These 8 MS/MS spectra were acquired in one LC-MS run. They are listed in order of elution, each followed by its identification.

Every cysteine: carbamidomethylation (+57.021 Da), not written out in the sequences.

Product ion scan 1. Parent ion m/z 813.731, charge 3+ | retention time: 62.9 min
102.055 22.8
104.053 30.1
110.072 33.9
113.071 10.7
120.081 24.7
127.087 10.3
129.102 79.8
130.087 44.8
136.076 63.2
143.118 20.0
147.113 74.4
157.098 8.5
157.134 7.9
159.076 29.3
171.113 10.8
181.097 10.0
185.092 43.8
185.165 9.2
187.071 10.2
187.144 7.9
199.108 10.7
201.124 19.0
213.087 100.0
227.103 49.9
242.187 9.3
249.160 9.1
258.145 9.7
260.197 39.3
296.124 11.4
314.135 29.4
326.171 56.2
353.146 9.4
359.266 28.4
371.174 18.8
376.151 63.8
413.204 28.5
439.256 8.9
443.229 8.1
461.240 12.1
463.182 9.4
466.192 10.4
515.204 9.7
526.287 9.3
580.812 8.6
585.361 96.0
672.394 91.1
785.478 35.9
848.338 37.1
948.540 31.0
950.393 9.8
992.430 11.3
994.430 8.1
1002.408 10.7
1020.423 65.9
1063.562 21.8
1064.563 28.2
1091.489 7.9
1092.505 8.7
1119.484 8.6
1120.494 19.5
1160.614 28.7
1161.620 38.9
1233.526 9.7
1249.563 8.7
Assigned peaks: 147.11 -> y(1) +K; 260.20 -> y(2) +L; 359.27 -> y(3) +V; 585.36 -> y(5) +PE; 672.39 -> y(6) +S; 785.48 -> y(7) +I; 948.54 -> y(8) +Y; 1063.56 -> y(9) +D; 1160.61 -> y(10) +P; 580.81 -> y(10)++; 187.07 -> b(2) +EG; 848.34 -> b(7); 1020.42 -> b(9) +TA; 1119.48 -> b(10) +V; 129.10 -> y(1)-H2O; 130.09 -> y(1)-NH3; 242.19 -> y(2)-H2O; 466.19 -> b(8)-H2O++; 1002.41 -> b(9)-H2O; 102.06 -> a(1); 159.08 -> a(2); 992.43 -> a(9); 143.12 -> int. AV-CO; 157.10 -> int. VG; 171.11 -> int. AV; 181.10 -> int. TP-H2O; 185.09 -> int. SP; 199.11 -> int. TP; 201.12 -> int. IS; 213.09 -> int. PD; 227.10 -> int. PE; 258.15 -> int. VGT; 296.12 -> int. TPD-H2O; 314.14 -> int. TPD; 326.17 -> int. PEV; 376.15 -> int. PDY; 413.20 -> int. SPEV; 439.26 -> int. PEVL; 461.24 -> int. YISP; 104.05 -> Imm-M; 136.08 -> Imm-Y; 1064.56 -> y(9) isotope; 1120.49 -> b(10) isotope; 1161.62 -> y(10) isotope
Match: EGMVRCDTAVGTPDYISPEVLK at M+2 - 99%

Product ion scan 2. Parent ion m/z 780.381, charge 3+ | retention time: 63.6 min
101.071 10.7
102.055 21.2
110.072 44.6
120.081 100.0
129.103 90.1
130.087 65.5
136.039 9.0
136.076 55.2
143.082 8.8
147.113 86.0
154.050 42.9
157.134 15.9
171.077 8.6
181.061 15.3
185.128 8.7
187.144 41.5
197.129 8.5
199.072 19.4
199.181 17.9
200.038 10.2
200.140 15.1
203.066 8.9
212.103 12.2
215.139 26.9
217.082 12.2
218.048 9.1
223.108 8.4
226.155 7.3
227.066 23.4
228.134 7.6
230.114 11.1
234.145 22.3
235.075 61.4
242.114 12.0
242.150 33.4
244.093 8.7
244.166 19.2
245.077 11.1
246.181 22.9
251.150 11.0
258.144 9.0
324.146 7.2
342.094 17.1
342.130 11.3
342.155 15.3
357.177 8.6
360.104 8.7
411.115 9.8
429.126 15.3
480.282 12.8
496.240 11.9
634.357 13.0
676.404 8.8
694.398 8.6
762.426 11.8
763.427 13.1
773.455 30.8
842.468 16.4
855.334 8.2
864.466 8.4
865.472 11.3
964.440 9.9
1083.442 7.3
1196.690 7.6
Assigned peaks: 147.11 -> y(1) +K; 246.18 -> y(2) +V; 197.13 -> y(3)++ +F; 480.28 -> y(4) +S; 634.36 -> y(6) +PG; 864.47 -> y(16)++; 245.08 -> b(2) +ED; 360.10 -> b(3) +D; 129.10 -> y(1)-H2O; 130.09 -> y(1)-NH3; 227.07 -> b(2)-H2O; 342.09 -> b(3)-H2O; 429.13 -> b(4)-H2O; 964.44 -> b(18)-NH3++; 102.06 -> a(1); 217.08 -> a(2); 157.13 -> int. AI-CO; 185.13 -> int. AI; 200.14 -> int. LN-CO; 203.07 -> int. DS; 228.13 -> int. LN; 242.11 -> int. PGS; 251.15 -> int. HL; 342.16 -> int. GFH; 101.07 -> Imm-Q; 110.07 -> Imm-H; 120.08 -> Imm-F; 136.08 -> Imm-Y
Match: EDDSYGFHLNAIRGQPGSFVK at M+2 - 90%

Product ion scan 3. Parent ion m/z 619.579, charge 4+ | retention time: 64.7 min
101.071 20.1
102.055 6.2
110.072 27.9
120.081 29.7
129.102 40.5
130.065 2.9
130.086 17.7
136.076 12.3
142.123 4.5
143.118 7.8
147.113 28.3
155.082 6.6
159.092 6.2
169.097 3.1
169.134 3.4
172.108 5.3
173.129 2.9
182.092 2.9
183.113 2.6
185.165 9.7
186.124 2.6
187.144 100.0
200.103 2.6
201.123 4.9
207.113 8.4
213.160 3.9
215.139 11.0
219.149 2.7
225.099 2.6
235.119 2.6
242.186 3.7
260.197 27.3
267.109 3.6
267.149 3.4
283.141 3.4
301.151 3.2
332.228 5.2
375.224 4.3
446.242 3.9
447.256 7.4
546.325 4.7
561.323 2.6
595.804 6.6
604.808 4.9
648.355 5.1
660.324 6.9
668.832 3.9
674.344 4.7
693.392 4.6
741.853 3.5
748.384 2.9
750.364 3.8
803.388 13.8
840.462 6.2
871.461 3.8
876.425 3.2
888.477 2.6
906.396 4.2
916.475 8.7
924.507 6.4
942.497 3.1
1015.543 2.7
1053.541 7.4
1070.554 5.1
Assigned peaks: 147.11 -> y(1) +K; 260.20 -> y(2) +L; 375.22 -> y(3) +D; 561.32 -> y(5) +SV; 648.36 -> y(6) +S; 924.51 -> y(8) +YL; 1053.54 -> y(9) +E; 595.80 -> y(10)++ +H; 215.14 -> b(2) +TI; 129.10 -> y(1)-H2O; 130.09 -> y(1)-NH3; 242.19 -> y(2)-H2O; 187.14 -> a(2); 172.11 -> int. QA-CO; 173.13 -> int. LS-CO; 183.11 -> int. LS-H2O; 200.10 -> int. QA; 201.12 -> int. LS; 267.11 -> int. HE; 283.14 -> int. QAT-H2O; 301.15 -> int. QAT; 101.07 -> Imm-Q; 102.06 -> Imm-E; 110.07 -> Imm-H; 136.08 -> Imm-Y
Match: TIQATLSRQGIDHEYLSSVDLK at M+1 - 90%

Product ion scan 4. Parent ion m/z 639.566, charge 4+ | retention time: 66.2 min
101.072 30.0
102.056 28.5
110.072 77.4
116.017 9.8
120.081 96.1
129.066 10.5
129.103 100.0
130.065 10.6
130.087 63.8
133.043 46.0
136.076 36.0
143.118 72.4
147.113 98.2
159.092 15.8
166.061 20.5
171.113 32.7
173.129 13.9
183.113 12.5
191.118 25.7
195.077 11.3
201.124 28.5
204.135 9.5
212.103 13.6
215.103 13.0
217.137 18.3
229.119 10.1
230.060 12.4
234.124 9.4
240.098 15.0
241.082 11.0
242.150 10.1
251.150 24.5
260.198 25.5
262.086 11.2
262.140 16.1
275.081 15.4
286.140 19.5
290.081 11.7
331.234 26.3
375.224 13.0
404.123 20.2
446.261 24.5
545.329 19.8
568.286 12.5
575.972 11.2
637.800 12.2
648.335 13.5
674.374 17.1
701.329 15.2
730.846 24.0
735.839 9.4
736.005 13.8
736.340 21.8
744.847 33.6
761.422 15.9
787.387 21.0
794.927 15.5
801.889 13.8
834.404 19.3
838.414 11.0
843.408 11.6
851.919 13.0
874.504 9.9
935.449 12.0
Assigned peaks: 147.11 -> y(1) +K; 260.20 -> y(2) +L; 331.23 -> y(3) +A; 446.26 -> y(4) +D; 545.33 -> y(5) +V; 674.37 -> y(6) +E; 834.40 -> y(7) +C; 935.45 -> y(8) +T; 568.29 -> y(10)++ +SL; 129.10 -> y(1)-H2O; 130.09 -> y(1)-NH3; 240.10 -> b(2)-H2O; 241.08 -> b(2)-NH3; 701.33 -> b(11)-NH3++; 744.85 -> b(12)-NH3++; 851.92 -> b(14)-NH3++; 101.07 -> a(1); 286.14 -> int. VDA; 102.06 -> Imm-E; 133.04 -> Imm-C(cam); 136.08 -> Imm-Y
Match: QESNEYRRQVQSLTCEVDALK at M+2 - 85% / another sequence or form - 15%

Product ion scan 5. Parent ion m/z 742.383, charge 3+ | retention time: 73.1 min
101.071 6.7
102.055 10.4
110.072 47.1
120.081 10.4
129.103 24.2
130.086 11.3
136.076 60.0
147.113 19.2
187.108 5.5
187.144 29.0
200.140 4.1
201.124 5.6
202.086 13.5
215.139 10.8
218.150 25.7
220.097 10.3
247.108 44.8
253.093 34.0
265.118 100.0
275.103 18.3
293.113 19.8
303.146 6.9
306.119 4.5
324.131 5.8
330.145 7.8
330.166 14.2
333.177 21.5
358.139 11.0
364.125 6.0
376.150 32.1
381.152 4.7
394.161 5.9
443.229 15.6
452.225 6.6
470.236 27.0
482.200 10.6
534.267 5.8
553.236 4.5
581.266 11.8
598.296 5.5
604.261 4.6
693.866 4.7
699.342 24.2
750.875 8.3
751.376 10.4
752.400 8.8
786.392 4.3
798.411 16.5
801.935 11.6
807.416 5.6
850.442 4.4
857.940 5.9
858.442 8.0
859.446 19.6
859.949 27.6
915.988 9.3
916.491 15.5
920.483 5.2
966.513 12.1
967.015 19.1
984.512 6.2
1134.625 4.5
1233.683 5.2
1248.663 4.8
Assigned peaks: 147.11 -> y(1) +K; 218.15 -> y(2) +A; 333.18 -> y(3) +D; 470.24 -> y(4) +H; 598.30 -> y(5) +Q; 699.34 -> y(6) +T; 798.41 -> y(7) +V; 984.51 -> y(9) +SV; 752.40 -> y(13)++; 801.94 -> y(14)++ +V; 859.45 -> y(15)++ +D; 915.99 -> y(16)++ +L; 966.51 -> y(17)++ +T; 293.11 -> b(2) +EY; 394.16 -> b(3) +T; 129.10 -> y(1)-H2O; 130.09 -> y(1)-NH3; 200.14 -> y(2)-H2O; 201.12 -> y(2)-NH3; 452.23 -> y(4)-H2O; 581.27 -> y(5)-NH3; 850.44 -> y(15)-H2O++; 275.10 -> b(2)-H2O; 376.15 -> b(3)-H2O; 604.26 -> b(5)-H2O; 102.06 -> a(1); 265.12 -> a(2); 187.11 -> int. SV; 187.14 -> int. TL-CO; 215.14 -> int. TL; 253.09 -> int. HD; 324.13 -> int. HDA; 330.17 -> int. TLD; 381.15 -> int. QHD; 482.20 -> int. TQHD; 534.27 -> int. DVYR; 101.07 -> Imm-Q; 110.07 -> Imm-H; 136.08 -> Imm-Y; 859.95 -> y(15)++ isotope; 916.49 -> y(16)++ isotope; 967.02 -> y(17)++ isotope
Match: EYTLDVYRLSSVVTQHDAK at M+1 - 99%

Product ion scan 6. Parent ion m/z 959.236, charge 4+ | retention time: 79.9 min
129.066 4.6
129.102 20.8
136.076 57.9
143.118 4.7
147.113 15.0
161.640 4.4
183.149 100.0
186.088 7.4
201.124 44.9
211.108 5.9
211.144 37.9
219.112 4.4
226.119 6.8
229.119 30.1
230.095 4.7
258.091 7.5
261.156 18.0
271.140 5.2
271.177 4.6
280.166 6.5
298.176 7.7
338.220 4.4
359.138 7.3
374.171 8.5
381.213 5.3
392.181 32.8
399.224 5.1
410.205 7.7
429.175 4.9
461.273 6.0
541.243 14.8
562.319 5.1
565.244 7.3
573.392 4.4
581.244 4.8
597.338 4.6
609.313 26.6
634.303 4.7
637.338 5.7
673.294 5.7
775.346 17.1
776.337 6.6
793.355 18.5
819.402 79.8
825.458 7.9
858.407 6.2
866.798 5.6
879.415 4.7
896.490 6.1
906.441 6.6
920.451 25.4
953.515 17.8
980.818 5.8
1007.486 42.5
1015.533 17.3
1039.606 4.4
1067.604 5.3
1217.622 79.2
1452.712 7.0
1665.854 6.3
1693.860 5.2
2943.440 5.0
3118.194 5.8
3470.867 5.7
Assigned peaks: 147.11 -> y(1) +K; 261.16 -> y(2) +N; 461.27 -> y(4) +TV; 562.32 -> y(5) +T; 819.40 -> y(7) +PC; 410.21 -> y(7)++; 920.45 -> y(8) +T; 1007.49 -> y(9) +S; 1217.62 -> y(11) +PI; 609.31 -> y(11)++; 229.12 -> b(2) +EV; 392.18 -> b(3) +Y; 793.36 -> b(7); 906.44 -> b(8) +I; 129.10 -> y(1)-H2O; 211.11 -> b(2)-H2O; 374.17 -> b(3)-H2O; 775.35 -> b(7)-H2O; 776.34 -> b(7)-NH3; 201.12 -> a(2); 129.07 -> int. GA; 183.15 -> int. LP-CO; 186.09 -> int. QG; 211.14 -> int. LP; 230.10 -> int. PC-CO; 258.09 -> int. PC; 271.14 -> int. GNV; 280.17 -> int. PIS-H2O; 298.18 -> int. PIS; 359.14 -> int. TPC; 399.22 -> int. PIST; 673.29 -> int. PCTTVN; 136.08 -> Imm-Y
Match: EVYMGNVIQGGEGQAP[+15.9949]TRQATLGAGLPISTPCTTVNK at M+2 - 90%

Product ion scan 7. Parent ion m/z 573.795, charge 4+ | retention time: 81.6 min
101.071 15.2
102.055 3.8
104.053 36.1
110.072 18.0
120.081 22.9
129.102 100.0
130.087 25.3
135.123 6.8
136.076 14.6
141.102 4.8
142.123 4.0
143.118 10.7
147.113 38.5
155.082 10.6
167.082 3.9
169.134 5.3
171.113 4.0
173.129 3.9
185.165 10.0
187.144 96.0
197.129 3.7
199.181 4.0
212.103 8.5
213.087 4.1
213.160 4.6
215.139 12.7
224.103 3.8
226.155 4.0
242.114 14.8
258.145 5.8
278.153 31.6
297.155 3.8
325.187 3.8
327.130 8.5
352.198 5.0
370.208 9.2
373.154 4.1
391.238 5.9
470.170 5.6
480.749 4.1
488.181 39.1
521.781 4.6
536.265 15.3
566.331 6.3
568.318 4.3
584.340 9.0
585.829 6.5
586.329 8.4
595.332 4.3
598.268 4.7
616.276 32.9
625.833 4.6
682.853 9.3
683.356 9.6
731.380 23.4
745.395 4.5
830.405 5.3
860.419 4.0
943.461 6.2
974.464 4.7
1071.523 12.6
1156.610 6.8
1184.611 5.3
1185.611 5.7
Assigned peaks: 147.11 -> y(1) +K; 278.15 -> y(2) +M; 391.24 -> y(3) +I; 568.32 -> y(9)++; 625.83 -> y(10)++ +D; 682.85 -> y(11)++ +N; 731.38 -> y(12)++ +P; 215.14 -> b(2) +TL; 584.34 -> b(6); 830.41 -> b(8) +MD; 129.10 -> y(1)-H2O; 130.09 -> y(1)-NH3; 197.13 -> b(2)-H2O; 566.33 -> b(6)-H2O; 187.14 -> a(2); 155.08 -> int. PG; 212.10 -> int. PN; 213.09 -> int. DP; 224.10 -> int. PGS-H2O; 226.16 -> int. KP; 242.11 -> int. PGS; 327.13 -> int. DPN; 370.21 -> int. KPGS; 373.15 -> int. PGSM; 488.18 -> int. PGSMD; 101.07 -> Imm-Q; 102.06 -> Imm-E; 104.05 -> Imm-M; 120.08 -> Imm-F; 683.36 -> y(11)++ isotope
Match: TLKPGSMDPNDFLREAQIMK at M+1 - 90%

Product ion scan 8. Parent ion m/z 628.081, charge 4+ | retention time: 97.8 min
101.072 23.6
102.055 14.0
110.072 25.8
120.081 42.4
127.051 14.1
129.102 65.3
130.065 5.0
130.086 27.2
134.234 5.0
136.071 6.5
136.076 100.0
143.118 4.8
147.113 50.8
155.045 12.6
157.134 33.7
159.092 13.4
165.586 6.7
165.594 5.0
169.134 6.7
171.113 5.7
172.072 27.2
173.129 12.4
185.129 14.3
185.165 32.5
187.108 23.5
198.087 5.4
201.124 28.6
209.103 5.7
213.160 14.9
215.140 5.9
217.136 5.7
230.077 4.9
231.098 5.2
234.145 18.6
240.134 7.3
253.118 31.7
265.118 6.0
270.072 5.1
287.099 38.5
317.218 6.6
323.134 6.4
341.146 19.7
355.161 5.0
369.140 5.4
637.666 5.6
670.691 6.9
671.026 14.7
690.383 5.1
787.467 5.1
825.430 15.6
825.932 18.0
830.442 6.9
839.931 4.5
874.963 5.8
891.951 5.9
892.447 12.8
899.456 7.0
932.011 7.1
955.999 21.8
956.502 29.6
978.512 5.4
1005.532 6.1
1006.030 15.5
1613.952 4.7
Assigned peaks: 147.11 -> y(1) +K; 234.15 -> y(2) +S; 899.46 -> y(15)++; 956.00 -> y(16)++ +I; 637.67 -> y(16)+++; 1005.53 -> y(17)++ +V; 670.69 -> y(17)+++; 172.07 -> b(2) +GN; 287.10 -> b(3) +D; 129.10 -> y(1)-H2O; 130.09 -> y(1)-NH3; 825.93 -> y(14)-H2O++; 155.05 -> b(2)-NH3; 270.07 -> b(3)-NH3; 369.14 -> b(4)-NH3; 102.06 -> Imm-E; 120.08 -> Imm-F; 671.03 -> y(17)+++ isotope; 956.50 -> y(16)++ isotope; 1006.03 -> y(17)++ isotope
Match: GNDVLVIECNLRASRSFPFVSK at M+1 - 90%

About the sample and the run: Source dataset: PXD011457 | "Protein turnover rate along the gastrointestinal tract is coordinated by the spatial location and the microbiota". The biological material was derived from Mus musculus. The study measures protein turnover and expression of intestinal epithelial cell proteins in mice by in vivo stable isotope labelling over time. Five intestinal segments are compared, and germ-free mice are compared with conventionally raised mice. Sample conditions: fraction: SAX fraction pH 3. Enzyme used for proteolysis: trypsin. Spectra were acquired by HCD fragmentation.